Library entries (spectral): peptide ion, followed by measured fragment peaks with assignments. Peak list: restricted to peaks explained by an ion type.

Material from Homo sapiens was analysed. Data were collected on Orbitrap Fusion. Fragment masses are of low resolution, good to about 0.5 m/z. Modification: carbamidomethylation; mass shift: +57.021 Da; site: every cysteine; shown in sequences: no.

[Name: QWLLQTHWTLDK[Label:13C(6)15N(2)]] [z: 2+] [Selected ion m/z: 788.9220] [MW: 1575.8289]
#mz|RA|assignment
137.08|0.658|y1-18
155.05|0.504|y1
159.03|0.292|imm(W)
270.07|1.000|y2
287.11|0.664|a2
297.12|0.422|b2-18
315.10|0.630|b2
383.26|0.340|y3
410.12|0.299|b3-18
411.19|0.490|b3-17
428.19|0.332|b3
484.27|0.414|y4
524.22|0.245|b4-17
670.31|0.410|y5
703.01|0.226|b11-18^2
779.66|0.359|prec-18^2
807.36|0.404|y6
908.45|0.435|y7
1019.42|0.294|y8-17
1036.45|0.410|y8
1037.43|0.244|y8+i
1149.55|0.680|y9
1150.63|0.462|y9+i
1262.62|0.495|y10
1263.64|0.334|y10+i
$$$$
Posterior probability: 99%

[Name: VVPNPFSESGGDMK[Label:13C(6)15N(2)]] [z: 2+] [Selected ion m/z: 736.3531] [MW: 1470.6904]
#mz|RA|assignment
155.10|0.504|y1
171.15|0.242|a2
199.14|0.128|b2
286.17|0.200|y2
515.26|0.145|y5
531.88|0.314|y10^2
602.31|0.204|y6
727.29|0.164|prec-18^2
818.32|0.327|y8
965.47|0.188|y9
1054.56|0.182|b11-17
1062.47|1.000|y10
1063.46|0.485|y10+i
1273.52|0.186|y12
$$$$
Posterior probability: 99%

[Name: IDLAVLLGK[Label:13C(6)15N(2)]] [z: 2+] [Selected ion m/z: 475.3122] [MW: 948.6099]
#mz|RA|assignment
137.08|0.222|y1-18
155.10|0.179|y1
194.10|0.148|y2-18
201.11|0.733|a2
212.08|0.800|y2
229.09|1.000|b2
325.18|0.948|y3
342.15|0.203|b3
413.21|0.127|b4
438.27|0.719|y4
439.20|0.125|y4+i
512.29|0.319|b5
513.27|0.099|b5+i
537.34|0.443|y5
538.32|0.107|y5+i
608.37|0.583|y6
609.39|0.191|y6+i
721.47|0.483|y7
722.49|0.176|y7+i
836.50|0.579|y8
837.49|0.242|y8+i
$$$$
Posterior probability: 99%

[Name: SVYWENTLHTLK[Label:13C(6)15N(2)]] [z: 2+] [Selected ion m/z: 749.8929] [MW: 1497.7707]
#mz|RA|assignment
136.06|1.000|imm(Y)
155.08|0.140|y1
187.07|0.373|b2
268.16|0.077|y2
322.15|0.258|a3
350.11|0.343|b3
369.28|0.132|y3
488.28|0.121|y4-18
506.28|0.221|y4
575.38|0.092|y9^2
619.39|0.081|y5
720.38|0.118|y6
816.43|0.068|y7-18
834.46|0.329|y7
835.48|0.096|y7+i
945.48|0.163|y8-18
963.49|0.620|y8
964.47|0.202|y8+i
1131.58|0.084|y9-18
1149.59|0.454|y9
1150.58|0.252|y9+i
1312.61|0.197|y10
1313.60|0.151|y10+i
$$$$
Posterior probability: 99%